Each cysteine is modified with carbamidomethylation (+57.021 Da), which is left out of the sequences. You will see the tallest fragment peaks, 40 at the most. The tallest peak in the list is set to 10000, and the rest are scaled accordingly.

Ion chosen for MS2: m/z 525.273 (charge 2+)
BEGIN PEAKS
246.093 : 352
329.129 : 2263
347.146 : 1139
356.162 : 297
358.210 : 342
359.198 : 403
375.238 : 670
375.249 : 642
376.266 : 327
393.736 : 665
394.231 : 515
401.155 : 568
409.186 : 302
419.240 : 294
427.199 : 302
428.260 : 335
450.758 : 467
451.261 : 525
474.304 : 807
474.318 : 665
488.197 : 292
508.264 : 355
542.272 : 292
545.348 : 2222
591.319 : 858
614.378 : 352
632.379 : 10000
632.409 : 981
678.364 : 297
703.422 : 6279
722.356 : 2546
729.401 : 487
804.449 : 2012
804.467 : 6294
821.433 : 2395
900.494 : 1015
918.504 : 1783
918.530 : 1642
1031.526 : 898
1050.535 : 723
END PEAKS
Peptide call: MNTASAVTVR, high, 99%
Molecular formula: C42H76N14O15S | Theoretical neutral mass: 1048.5335 Da | Matched intensity: 59% | Bond coverage: 7 of 9 | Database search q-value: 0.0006 | Neutral mass: 1048.531 Da | Stretches of unproven order: T8-R10
Marked peaks:
BEGIN PEAKS
246.093 : 352 b2
329.129 : 2263 b3-H2O
347.146 : 1139 b3
356.162 : 297 unknown
358.210 : 342 y3-NH3
359.198 : 403 int(SAVT)
375.238 : 670 y3
375.249 : 642 unknown
376.266 : 327 unknown
393.736 : 665 y8-H2O²⁺
394.231 : 515 unknown
401.155 : 568 b4-NH3
409.186 : 302 unknown
419.240 : 294 unknown
427.199 : 302 unknown
428.260 : 335 unknown
450.758 : 467 y9-H2O²⁺
451.261 : 525 y9-H2O²⁺ M+1
474.304 : 807 y4
474.318 : 665 unknown
488.197 : 292 unknown
508.264 : 355 unknown
542.272 : 292 unknown
545.348 : 2222 y5
591.319 : 858 unknown
614.378 : 352 y6-H2O
632.379 : 10000 y6
632.409 : 981 unknown
678.364 : 297 unknown
703.422 : 6279 y7
722.356 : 2546 unknown
729.401 : 487 unknown
804.449 : 2012 y8
804.467 : 6294 unknown
821.433 : 2395 unknown
900.494 : 1015 y9-H2O
918.504 : 1783 y9
918.530 : 1642 unknown
1031.526 : 898 unknown
1050.535 : 723 unknown
END PEAKS

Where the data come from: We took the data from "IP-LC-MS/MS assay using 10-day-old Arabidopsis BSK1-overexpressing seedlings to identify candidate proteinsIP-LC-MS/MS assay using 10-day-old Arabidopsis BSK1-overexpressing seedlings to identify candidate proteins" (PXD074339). Taxonomy: Arabidopsis thaliana. Conditions of this sample: material: seedlings; time: 10 days; extract: anti-GFP immunoprecipitation. The sample was digested using trypsin. For these measurements the instrument was timsTOF Pro and fragmentation was done by CID.